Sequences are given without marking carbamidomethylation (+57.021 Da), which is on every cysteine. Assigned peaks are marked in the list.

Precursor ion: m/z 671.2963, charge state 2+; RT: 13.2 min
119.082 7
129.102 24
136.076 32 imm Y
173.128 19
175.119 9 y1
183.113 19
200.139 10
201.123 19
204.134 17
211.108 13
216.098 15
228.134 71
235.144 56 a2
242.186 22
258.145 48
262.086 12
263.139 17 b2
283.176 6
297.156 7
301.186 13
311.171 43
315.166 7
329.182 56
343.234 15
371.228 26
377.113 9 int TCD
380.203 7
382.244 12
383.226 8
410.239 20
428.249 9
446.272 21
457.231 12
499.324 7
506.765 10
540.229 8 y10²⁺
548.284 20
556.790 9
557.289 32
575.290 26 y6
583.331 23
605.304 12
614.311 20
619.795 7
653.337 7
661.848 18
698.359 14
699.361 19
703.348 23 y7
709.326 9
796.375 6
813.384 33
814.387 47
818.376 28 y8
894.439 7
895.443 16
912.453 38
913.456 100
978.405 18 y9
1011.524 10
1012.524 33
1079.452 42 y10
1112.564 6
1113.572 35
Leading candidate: YVTCDQGGSQAR
Est. probability: 0.99
Lower-ranked matches: none
Mass error: +0.1 ppm; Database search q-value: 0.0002; Source protein: Protein transport protein SEC23 (A0A0F7SNX4); Residues: 698-709; Precursor neutral mass: 1340.578 Da; Order taken from the database: Y1-V2, G7-A11

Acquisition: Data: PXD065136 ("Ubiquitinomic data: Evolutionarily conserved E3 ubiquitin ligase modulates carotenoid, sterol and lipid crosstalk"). In terms of species, the sample is from Phaffia rhodozyma. Digest: trypsin. Instrument used: Q Exactive HF-X. Fragmentation used: HCD.